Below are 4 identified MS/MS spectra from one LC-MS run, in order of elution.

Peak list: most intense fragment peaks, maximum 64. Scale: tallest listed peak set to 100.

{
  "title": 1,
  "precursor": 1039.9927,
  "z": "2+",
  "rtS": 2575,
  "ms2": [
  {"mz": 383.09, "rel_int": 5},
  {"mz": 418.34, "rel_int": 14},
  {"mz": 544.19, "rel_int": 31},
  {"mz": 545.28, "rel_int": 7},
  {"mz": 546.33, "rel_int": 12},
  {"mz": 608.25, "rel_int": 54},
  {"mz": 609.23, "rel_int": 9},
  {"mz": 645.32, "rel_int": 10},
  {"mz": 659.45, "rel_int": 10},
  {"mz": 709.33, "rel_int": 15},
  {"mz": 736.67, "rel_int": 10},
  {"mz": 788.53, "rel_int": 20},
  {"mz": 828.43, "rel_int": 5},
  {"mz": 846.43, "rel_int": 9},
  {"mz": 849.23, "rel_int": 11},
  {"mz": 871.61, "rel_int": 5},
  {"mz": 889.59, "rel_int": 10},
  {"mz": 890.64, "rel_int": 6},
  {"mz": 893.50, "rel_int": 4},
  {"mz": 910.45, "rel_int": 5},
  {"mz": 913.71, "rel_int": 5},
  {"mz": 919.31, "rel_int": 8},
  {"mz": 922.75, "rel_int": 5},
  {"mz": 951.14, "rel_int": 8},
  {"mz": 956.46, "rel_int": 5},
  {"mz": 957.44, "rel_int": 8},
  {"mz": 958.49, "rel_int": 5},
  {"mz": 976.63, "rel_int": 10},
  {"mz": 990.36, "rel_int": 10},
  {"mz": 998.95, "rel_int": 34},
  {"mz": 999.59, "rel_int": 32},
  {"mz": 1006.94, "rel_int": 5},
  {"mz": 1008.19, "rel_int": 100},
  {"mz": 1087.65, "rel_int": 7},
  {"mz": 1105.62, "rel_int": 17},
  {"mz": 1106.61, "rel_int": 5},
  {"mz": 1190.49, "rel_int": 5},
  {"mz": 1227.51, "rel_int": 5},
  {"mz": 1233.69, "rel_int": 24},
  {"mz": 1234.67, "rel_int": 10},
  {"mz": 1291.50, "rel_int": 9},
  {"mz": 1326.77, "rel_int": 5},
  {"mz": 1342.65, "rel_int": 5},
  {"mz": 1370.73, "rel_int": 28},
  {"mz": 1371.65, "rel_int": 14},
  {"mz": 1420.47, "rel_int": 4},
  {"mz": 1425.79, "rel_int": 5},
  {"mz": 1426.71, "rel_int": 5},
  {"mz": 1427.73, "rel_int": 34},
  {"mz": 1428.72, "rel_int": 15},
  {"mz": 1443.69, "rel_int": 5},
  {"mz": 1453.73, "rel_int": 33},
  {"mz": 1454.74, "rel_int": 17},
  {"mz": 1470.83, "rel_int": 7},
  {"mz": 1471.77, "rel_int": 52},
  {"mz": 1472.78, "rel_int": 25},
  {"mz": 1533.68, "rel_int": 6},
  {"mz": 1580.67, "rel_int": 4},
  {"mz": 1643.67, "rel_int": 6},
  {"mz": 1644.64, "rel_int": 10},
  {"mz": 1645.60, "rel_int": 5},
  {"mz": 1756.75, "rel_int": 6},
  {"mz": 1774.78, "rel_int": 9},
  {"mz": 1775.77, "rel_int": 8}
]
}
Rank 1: (itraq8)-IQLETSEQHTPQM(ox)GC(cam) [99%]
PTMs: an iTRAQ 8-plex tag on the N-terminus, oxidation on M13 and carbamidomethylation on C15; Calculated monoisotopic mass: 2077.9715 Da; Error: -0.3 ppm; From protein: Rap1 GTPase-activating protein (Rap1gap, A0A8I5ZN32)
What each peak is: 608.25 [y5+] | 1471.77 [b10+] | 1453.73 [b10-H2O+] | 1370.73 [b9+] | 1472.78 [b10+ isotope] | 1233.69 [b8+] | 788.53 [b4+] | 1105.62 [b7+] | 709.33 [y6+] | 1371.65 [b9+ isotope] | 418.34 [b1+] | 546.33 [b2+] | 849.23 [b12++] | 976.63 [b6+] | 1234.67 [b8+ isotope] | 889.59 [b5+] | 1644.64 [y14-NH3+] | 659.45 [b3+] | 736.67 [b10++] | 609.23 [y5+ isotope] | 846.43 [y7+] | 1291.50 [y11+] | 951.14 [b14++] | 957.44 [y8-NH3+] | 1087.65 [b7-H2O+] | 1533.68 [y13+] | 1643.67 [y14-H2O+] | 890.64 [b5+ isotope] | 1106.61 [b7+ isotope] | 1645.60 [y14-NH3+ isotope] | 1190.49 [y10+] | 383.09 [y3+] | 828.43 [y7-H2O+] | 956.46 [y8-H2O+] | 871.61 [b5-H2O+] | 1420.47 [y12+]

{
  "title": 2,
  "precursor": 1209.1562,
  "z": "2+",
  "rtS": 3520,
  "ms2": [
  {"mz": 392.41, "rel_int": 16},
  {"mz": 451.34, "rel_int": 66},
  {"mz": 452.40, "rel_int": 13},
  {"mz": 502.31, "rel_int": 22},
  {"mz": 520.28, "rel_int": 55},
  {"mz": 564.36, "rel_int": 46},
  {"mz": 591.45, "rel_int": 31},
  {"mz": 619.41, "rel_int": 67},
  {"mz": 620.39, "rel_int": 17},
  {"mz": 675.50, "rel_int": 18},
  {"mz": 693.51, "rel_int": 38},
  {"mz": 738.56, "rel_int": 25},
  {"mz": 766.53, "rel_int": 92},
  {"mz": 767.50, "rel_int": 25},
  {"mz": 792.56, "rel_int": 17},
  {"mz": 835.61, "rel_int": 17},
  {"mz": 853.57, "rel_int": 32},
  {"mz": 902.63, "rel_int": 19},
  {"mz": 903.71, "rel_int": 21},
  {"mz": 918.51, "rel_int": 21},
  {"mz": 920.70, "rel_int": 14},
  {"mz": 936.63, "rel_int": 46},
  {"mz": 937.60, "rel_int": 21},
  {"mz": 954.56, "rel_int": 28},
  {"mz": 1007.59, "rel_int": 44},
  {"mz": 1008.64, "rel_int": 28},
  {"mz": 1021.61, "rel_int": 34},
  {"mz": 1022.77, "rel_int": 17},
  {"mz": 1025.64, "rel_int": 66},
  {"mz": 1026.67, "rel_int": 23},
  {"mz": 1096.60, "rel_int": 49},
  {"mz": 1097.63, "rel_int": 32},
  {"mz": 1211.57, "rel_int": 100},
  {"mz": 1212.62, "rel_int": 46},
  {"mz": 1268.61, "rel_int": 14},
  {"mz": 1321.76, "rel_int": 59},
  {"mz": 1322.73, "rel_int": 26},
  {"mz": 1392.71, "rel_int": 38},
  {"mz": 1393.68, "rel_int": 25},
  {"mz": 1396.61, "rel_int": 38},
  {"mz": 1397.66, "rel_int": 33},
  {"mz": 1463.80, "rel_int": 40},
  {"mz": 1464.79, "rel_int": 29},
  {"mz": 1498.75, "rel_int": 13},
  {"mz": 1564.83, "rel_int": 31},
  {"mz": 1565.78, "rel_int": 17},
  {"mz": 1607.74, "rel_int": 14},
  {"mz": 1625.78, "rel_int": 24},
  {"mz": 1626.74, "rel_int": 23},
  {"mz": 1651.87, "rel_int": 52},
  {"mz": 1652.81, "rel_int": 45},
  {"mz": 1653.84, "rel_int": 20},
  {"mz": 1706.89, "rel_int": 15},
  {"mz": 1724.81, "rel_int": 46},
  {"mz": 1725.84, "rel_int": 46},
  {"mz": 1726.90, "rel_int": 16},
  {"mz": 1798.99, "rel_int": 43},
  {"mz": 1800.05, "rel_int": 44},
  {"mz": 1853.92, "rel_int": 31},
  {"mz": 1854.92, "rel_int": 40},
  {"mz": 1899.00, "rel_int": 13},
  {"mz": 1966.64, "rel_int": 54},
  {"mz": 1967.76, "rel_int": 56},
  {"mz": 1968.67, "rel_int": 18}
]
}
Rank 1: (itraq8)-SQVFSTAADGQTQVEIK(itraq8) [99%]
PTMs: an iTRAQ 8-plex tag on the N-terminus and an iTRAQ 8-plex tag on K17; Calculated monoisotopic mass: 2416.3059 Da; Error: -3.3 ppm; From protein: Stress-70 protein, mitochondrial (Hspa9, P48721)
What each peak is: 1211.57 [b9+] | 766.53 [b4+] | 619.41 [b3+] | 1025.64 [b7+] | 451.34 [y1+] | 1321.76 [y9+] | 520.28 [b2+] | 1651.87 [y13+] | 1096.60 [b8+] | 564.36 [y2+] | 1724.81 [b14+] | 1212.62 [b9+ isotope] | 1725.84 [b14+ isotope] | 1652.81 [y13+ isotope] | 1007.59 [b7-H2O+] | 1800.05 [y14+ isotope] | 1798.99 [y14+] | 1854.92 [b15+ isotope] | 1463.80 [y11+] | 1392.71 [y10+] | 693.51 [y3+] | 1396.61 [b11+] | 1021.61 [y6+] | 1397.66 [b11+ isotope] | 853.57 [b5+] | 1097.63 [b8+ isotope] | 1853.92 [b15+] | 591.45 [a3+] | 1564.83 [y12+] | 1464.79 [y11+ isotope] | 954.56 [b6+] | 1008.64 [b7-H2O+ isotope] | 1322.73 [y9+ isotope] | 767.50 [b4+ isotope] | 738.56 [a4+] | 1393.68 [y10+ isotope] | 1625.78 [b13+] | 1626.74 [b13+ isotope] | 1026.67 [b7+ isotope] | 502.31 [b2-H2O+] | 902.63 [y5-H2O+] | 675.50 [y3-H2O+] | 792.56 [y4+] | 1022.77 [y6+ isotope] | 620.39 [b3+ isotope] | 835.61 [b5-H2O+] | 1565.78 [y12+ isotope] | 392.41 [b1+] | 1706.89 [b14-H2O+] | 920.70 [y5+] | 1268.61 [b10+] | 1607.74 [b13-H2O+] | 452.40 [y1+ isotope]

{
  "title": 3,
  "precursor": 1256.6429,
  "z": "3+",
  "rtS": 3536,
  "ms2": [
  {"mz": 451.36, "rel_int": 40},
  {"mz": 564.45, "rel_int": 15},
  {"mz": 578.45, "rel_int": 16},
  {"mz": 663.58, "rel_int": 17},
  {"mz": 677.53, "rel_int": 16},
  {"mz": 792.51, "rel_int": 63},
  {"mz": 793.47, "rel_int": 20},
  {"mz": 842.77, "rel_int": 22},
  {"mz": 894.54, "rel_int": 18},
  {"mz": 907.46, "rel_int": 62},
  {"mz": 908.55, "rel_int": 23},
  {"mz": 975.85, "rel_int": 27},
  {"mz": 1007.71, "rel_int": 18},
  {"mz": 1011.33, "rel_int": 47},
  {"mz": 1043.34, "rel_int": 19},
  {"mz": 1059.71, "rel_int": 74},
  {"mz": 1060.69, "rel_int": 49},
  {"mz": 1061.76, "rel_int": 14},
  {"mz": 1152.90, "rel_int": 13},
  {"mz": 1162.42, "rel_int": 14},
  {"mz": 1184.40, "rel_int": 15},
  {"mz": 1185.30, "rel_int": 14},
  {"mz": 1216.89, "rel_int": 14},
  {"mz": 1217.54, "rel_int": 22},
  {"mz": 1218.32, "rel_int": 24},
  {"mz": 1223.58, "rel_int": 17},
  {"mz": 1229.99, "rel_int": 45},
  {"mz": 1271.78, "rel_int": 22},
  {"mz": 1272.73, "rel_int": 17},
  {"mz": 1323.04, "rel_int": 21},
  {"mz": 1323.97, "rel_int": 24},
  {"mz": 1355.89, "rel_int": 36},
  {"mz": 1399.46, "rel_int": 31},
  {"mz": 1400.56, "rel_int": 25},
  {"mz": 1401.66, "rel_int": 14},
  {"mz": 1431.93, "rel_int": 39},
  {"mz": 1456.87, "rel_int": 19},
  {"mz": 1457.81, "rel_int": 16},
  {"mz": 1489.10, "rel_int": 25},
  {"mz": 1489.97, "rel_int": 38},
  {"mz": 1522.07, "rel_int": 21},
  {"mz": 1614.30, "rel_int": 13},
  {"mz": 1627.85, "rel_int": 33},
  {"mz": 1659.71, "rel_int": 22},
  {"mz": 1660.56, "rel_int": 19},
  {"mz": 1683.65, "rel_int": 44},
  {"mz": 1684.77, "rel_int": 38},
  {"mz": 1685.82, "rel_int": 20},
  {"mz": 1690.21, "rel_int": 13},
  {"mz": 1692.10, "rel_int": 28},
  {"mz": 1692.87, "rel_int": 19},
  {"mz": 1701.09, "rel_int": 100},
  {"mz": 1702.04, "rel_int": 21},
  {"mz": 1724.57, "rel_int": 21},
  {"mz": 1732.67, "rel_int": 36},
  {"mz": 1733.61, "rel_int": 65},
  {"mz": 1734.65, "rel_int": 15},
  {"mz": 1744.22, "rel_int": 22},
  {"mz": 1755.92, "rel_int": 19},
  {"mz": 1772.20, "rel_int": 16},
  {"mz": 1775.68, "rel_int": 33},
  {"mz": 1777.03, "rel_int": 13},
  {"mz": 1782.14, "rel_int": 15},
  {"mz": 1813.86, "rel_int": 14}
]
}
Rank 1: (itraq8)-SSVVDDM(ox)VQSNRVLYAPGEEPDHC(cam)VVIK(itraq8) [90%]
PTMs: an iTRAQ 8-plex tag on the N-terminus, oxidation on M7, carbamidomethylation on C24 and an iTRAQ 8-plex tag on K28; Calculated monoisotopic mass: 3766.9120 Da; Error: -1.4 ppm; From protein: Inositol-3-phosphate synthase 1 (Isyna1, Q6AYK3)
What each peak is: 1059.71 [y6+] | 792.51 [b5+] | 907.46 [b6+] | 1060.69 [y6+ isotope] | 1683.65 [y12+] | 451.36 [y1+] | 1684.77 [y12+ isotope] | 1489.10 [y23++] | 908.55 [b6+ isotope] | 1271.78 [y8+] | 842.77 [y12++] | 1659.71 [b27++] | 793.47 [b5+ isotope] | 1043.34 [b16++] | 1007.71 [b15++] | 1272.73 [y8+ isotope] | 663.58 [y3+] | 677.53 [b4+] | 578.45 [b3+] | 564.45 [y2+]

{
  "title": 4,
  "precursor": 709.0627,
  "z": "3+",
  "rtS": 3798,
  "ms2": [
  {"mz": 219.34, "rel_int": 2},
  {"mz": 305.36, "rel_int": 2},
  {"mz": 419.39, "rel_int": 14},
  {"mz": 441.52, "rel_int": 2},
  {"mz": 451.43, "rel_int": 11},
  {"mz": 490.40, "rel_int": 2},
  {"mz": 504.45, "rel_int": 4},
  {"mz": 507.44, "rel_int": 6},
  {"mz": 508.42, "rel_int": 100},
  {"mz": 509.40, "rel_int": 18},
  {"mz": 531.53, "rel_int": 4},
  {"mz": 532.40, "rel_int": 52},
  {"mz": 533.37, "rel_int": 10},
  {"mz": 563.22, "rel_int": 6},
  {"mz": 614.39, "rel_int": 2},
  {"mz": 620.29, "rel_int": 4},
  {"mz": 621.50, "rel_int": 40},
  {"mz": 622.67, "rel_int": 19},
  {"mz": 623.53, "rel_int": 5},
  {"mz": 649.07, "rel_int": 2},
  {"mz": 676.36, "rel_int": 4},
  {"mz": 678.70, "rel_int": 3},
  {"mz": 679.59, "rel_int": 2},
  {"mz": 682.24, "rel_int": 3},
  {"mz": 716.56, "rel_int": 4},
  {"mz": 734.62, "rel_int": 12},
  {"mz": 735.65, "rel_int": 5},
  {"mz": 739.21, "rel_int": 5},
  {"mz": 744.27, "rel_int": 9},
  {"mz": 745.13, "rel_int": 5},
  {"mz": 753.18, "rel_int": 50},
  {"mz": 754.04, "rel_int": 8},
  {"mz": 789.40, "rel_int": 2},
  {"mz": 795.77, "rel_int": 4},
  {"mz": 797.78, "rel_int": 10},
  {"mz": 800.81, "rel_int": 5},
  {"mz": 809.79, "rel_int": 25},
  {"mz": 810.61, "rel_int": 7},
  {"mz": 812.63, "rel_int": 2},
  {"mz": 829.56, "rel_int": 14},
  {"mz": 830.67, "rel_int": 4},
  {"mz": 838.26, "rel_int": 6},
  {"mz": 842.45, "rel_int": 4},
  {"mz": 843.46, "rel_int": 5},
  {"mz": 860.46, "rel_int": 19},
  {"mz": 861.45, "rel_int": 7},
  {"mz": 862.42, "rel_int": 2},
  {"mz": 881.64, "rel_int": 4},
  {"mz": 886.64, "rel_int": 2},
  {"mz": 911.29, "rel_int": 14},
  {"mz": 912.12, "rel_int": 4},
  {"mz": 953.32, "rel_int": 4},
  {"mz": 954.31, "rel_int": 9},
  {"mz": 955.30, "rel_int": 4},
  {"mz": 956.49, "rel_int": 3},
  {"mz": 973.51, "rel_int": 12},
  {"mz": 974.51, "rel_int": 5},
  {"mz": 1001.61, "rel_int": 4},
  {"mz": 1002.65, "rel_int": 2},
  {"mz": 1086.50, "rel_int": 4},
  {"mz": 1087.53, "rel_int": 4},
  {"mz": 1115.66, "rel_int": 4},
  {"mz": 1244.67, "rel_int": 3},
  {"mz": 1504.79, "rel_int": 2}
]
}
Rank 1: (itraq8)-NLPSLGDNEM(ox)LIGK(itraq8) [99%]
PTMs: an iTRAQ 8-plex tag on the N-terminus, oxidation on M10 and an iTRAQ 8-plex tag on K14; Calculated monoisotopic mass: 2124.1710 Da; Error: -2.2 ppm; From protein: Solute carrier family 7, member 14 (Slc7a14, D3ZSU3)
What each peak is: 508.42 [y2+] | 532.40 [b2+] | 753.18 [b11++] | 621.50 [y3+] | 809.79 [b12++] | 622.67 [y3+ isotope] | 509.40 [y2+ isotope] | 419.39 [b1+] | 829.56 [b5+] | 734.62 [y4+] | 451.43 [y1+] | 797.78 [y12++] | 533.37 [b2+ isotope] | 744.27 [b11-H2O++] | 735.65 [y4+ isotope] | 881.64 [y5+] | 1001.61 [b7+] | 830.67 [b5+ isotope] | 1115.66 [b8+] | 504.45 [a2+] | 1244.67 [b9+] | 886.64 [b6+] | 490.40 [y2-H2O+] | 649.07 [y9++] | 1002.65 [b7+ isotope] | 1504.79 [b11+] | 812.63 [b5-NH3+] | 441.52 [y5++]

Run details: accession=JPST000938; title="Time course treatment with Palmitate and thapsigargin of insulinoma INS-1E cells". The sample was taken from Rattus rattus. Conditions of this sample: material: INS-1E insulinoma cells; strain: INS-1E. Enzyme: trypsin. Recorded with CID fragmentation (instrument: LTQ Orbitrap Velos). Low-resolution MS/MS; allow 0.5 m/z on fragment masses.